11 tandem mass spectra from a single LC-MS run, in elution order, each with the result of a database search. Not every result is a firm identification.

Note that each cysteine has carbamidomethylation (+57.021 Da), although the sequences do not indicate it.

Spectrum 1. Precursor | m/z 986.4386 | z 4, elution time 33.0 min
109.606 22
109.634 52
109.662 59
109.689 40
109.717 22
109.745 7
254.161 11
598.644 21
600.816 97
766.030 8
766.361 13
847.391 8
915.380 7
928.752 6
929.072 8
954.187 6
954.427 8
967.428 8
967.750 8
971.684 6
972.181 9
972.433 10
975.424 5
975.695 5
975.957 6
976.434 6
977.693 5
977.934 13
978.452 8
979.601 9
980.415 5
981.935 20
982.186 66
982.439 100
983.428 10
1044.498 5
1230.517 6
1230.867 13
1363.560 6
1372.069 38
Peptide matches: no reliable match
Observed mass: 3941.725 Da

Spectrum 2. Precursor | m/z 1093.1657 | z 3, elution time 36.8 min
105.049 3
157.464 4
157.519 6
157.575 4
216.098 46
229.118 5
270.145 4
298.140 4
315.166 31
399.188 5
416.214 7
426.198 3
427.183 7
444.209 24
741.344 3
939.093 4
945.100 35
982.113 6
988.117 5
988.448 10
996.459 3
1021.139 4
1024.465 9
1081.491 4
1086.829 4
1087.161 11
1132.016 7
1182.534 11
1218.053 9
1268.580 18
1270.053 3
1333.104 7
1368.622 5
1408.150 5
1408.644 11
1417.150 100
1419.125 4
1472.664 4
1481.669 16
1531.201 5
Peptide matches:
* TNVEPAETATSQGSGENEENKEKEESSAPAR with an M+1 precursor	0.90
Observed mass: 3276.475 Da (M+1 peak) | Residues the ladder does not order: T1-N2, S11-Q12, G13-R31
Peak identities: 216.098 = b2, 229.118 = internal VE, 298.140 = b3-NH3, 315.166 = b3, 399.188 = internal PAET, 416.214 = a4, 426.198 = b4-H2O, 427.183 = b4-NH3, 444.209 = b4, 741.344 = b7, 988.117 = y28^3, 988.448 = y28^3 iso1, 996.459 = b10-H2O, 1021.139 = y29^3, 1024.465 = y19^2, 1086.829 = parent-H2O^3, 1087.161 = parent-NH3^3, 1132.016 = y21^2, 1182.534 = y22^2, 1218.053 = y23^2, 1268.580 = y24^2, 1333.104 = y25^2, 1368.622 = y26^2, 1408.150 = y27-H2O^2, 1408.644 = y27-NH3^2, 1417.150 = y27^2, 1472.664 = y28-H2O^2, 1481.669 = y28^2, 1531.201 = y29^2

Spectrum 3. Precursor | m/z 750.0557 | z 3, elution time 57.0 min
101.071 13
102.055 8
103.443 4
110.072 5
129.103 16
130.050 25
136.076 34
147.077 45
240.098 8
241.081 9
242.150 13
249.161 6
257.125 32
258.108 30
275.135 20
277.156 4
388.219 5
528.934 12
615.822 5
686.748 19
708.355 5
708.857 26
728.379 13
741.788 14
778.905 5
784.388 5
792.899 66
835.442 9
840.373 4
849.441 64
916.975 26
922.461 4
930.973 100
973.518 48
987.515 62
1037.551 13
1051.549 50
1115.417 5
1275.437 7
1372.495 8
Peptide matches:
* NALRRPSYTNGPQEIYIQQ	0.90
Observed mass: 2247.145 Da | Residues the ladder does not order: N1-G11, P12-Q13
Peak identities: 101.071 = Q immonium, 102.055 = E immonium, 130.050 = y1-NH3, 136.076 = Y immonium, 147.077 = y1, 242.150 = internal IQ, 249.161 = internal IY-CO, 257.125 = y2-H2O, 258.108 = y2-NH3, 275.135 = y2, 277.156 = internal IY, 388.219 = y3, 615.822 = b11^2, 728.379 = b13^2, 784.388 = b14-NH3^2, 792.899 = b14^2, 849.441 = b15^2, 922.461 = b16-NH3^2, 930.973 = b16^2, 987.515 = b17^2, 1051.549 = b18^2

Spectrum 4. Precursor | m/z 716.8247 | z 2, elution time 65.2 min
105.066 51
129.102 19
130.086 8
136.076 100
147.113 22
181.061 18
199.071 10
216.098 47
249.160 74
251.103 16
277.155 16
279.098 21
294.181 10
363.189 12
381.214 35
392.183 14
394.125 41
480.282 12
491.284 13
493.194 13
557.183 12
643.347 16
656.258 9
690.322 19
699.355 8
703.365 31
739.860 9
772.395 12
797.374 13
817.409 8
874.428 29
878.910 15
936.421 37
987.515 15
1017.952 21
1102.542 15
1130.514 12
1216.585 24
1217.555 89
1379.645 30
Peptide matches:
* SQSD(-18.01)NFEYVSFK	0.70
* SQS(-18.01)DNFEYVSFK	0.15
Positional isomers that this scan does not fully resolve.
Observed mass: 1431.635 Da
Peak identities under the best match: 129.102 = y1-H2O, 130.086 = y1-NH3, 136.076 = Y immonium, 147.113 = y1, 199.071 = b2-NH3, 216.098 = b2, 277.155 = y2-NH3, 294.181 = y2, 381.214 = y3, 392.183 = internal EYV, 480.282 = y4, 643.347 = y5, 772.395 = y6, 1130.514 = y9, 1217.555 = y10

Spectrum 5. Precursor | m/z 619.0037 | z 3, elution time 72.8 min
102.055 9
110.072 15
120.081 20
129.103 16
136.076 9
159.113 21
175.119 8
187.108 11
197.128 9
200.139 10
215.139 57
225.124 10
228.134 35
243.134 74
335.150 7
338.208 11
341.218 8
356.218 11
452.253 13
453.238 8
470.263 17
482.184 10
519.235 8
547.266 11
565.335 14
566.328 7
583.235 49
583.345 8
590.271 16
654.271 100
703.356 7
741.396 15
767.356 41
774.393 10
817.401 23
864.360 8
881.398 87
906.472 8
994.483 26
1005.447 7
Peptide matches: unidentified
Observed mass: 1853.989 Da

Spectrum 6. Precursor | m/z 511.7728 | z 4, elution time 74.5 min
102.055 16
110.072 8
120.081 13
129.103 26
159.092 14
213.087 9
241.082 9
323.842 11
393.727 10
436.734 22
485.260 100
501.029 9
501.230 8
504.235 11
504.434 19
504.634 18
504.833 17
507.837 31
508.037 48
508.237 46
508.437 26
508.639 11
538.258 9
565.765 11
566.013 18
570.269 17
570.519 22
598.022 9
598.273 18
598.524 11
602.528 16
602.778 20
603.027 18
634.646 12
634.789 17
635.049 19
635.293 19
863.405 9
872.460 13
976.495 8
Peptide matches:
* N(+0.98)NNPFKFLVPPQESQKR	0.25
* NN(+0.98)NPFKFLVPPQESQKR	0.20
* NNN(+0.98)PFKFLVPPQESQKR	0.10
Positional isomers that this scan does not fully resolve.
Observed mass: 2043.062 Da
Peak identities under the best match: 102.055 = E immonium, 120.081 = F immonium, 323.842 = y8^3, 436.734 = y7^2, 485.260 = y8^2, 863.405 = b7, 872.460 = y7, 976.495 = b8

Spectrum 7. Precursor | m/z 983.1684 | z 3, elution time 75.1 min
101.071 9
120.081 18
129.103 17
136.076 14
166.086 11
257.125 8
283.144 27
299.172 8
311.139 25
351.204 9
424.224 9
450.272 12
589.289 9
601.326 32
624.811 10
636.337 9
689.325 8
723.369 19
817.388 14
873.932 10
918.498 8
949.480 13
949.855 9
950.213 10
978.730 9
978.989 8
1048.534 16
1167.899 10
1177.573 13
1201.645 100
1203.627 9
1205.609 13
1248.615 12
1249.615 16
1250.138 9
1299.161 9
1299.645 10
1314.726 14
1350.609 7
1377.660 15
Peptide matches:
* PGPVVDASPEVEAEQQLPSVDDATQLKK	0.90
Observed mass: 2946.483 Da | Residues the ladder does not order: P1-V4, D6-A7, P9-V11, P18-V20, D21-K28
Peak identities: 101.071 = Q immonium, 129.103 = y1-H2O, 257.125 = internal QQ, 351.204 = b4, 450.272 = b5, 601.326 = y11^2, 636.337 = b7, 723.369 = b8, 918.498 = y8, 1048.534 = b11, 1177.573 = b12, 1201.645 = y11, 1248.615 = b13, 1249.615 = y23^2, 1299.161 = y24^2, 1314.726 = y12, 1377.660 = b14

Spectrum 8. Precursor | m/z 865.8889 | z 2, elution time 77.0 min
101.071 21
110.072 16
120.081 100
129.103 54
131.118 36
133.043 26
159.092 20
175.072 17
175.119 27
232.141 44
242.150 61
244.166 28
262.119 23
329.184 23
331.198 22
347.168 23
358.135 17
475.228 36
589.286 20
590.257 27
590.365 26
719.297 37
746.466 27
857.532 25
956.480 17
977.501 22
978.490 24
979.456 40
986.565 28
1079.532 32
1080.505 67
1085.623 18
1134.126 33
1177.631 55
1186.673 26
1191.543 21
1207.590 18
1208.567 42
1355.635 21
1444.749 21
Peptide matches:
* SSNSFQTLFEN(+0.98)QN(+0.98)GR	0.95
Observed mass: 1729.763 Da | Residues the ladder does not order: N3-S4, L8-F9
Peak identities: 101.071 = Q immonium, 120.081 = F immonium, 175.072 = b2, 175.119 = y1, 232.141 = y2, 347.168 = y3, 358.135 = b4-H2O, 475.228 = y4, 590.257 = y5, 719.297 = y6, 979.456 = y8, 1080.505 = y9, 1191.543 = y10-NH3, 1208.567 = y10, 1355.635 = y11

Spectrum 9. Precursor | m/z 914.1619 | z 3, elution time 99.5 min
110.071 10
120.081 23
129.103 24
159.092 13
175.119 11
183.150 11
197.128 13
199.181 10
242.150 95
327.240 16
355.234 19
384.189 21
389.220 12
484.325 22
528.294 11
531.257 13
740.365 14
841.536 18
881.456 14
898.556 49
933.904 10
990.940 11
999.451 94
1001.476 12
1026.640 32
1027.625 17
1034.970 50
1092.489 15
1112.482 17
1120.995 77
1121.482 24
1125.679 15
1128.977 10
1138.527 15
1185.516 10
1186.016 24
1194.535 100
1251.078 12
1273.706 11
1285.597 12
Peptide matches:
* VKAGDSSLEELANATQVQGPFLPIVR with an M+1 precursor	0.45
* VKAGDSSLEELAN(+0.98)ATQVQGPFLPIVR	0.10
Deamidation and a 13C precursor both add about 1 Da.
Observed mass: 2739.464 Da (M+1 peak)
Peak identities under the best match: 120.081 = F immonium, 175.119 = y1, 484.325 = y4, 841.536 = y7, 898.556 = y8, 1125.679 = y10

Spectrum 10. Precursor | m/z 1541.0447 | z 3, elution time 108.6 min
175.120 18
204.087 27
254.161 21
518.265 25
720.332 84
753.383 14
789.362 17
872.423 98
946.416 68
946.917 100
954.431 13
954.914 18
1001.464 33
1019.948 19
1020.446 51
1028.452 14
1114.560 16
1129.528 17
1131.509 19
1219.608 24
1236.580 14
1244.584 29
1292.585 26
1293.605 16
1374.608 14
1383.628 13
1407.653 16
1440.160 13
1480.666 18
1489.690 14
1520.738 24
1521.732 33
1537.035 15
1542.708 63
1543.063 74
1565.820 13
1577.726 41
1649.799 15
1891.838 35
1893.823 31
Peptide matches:
* RPSYTN(+0.98)GPQEIYIQQGN(+0.98)GIFGM(+15.99)IFPGCPSTYQEPQESQQR	0.55
* RPSYTN(+0.98)GPQEIYIQ(+0.98)QGNGIFGM(+15.99)IFPGCPSTYQEPQESQQR	0.15
* RPSYTN(+0.98)GPQEIYIQQGNGIFGM(+15.99)IFPGCPSTYQEPQESQQR with an M+1 precursor	0.15
Observed mass: 4620.112 Da
Peak identities under the best match: 175.120 = y1, 254.161 = b2, 518.265 = y4, 720.332 = b6, 789.362 = y13^2, 872.423 = y7, 946.416 = y16^2, 946.917 = y16^2 iso1, 1001.464 = y8, 1019.948 = y17^2, 1129.528 = y9, 1131.509 = b10, 1244.584 = b11, 1292.585 = y10, 1407.653 = b12, 1480.666 = y12, 1520.738 = b13, 1521.732 = b13 iso1, 1577.726 = y13, 1891.838 = y16

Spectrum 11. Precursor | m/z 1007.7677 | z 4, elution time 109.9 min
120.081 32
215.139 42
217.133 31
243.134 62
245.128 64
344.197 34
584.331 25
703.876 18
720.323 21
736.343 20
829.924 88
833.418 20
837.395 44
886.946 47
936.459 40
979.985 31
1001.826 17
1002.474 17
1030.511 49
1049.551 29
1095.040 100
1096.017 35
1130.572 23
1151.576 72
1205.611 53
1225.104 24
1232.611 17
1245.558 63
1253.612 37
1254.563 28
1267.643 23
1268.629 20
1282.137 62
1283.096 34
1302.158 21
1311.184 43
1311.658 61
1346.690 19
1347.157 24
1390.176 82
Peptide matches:
* RVPILSDPAFAAPSAVVEHDDAFGASPFLLVTDTGTSAGK with an M+1 precursor	0.60
Observed mass: 4027.042 Da (M+1 peak)
Peak identities: 120.081 = b2-NH3^2, 344.197 = y4-H2O, 584.331 = b11^2, 703.876 = y14^2, 736.343 = y8, 837.395 = y9, 936.459 = y10, 1049.551 = y11, 1095.040 = y22-H2O^2, 1267.643 = b25^2, 1302.158 = b26-H2O^2

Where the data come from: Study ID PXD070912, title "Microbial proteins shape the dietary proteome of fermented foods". Experimental condition: material: tempeh; extract: SDS lysate, S-Trap tryptic peptides. Digested with trypsin. Fragmentation: HCD; instrument: Orbitrap Exploris 480.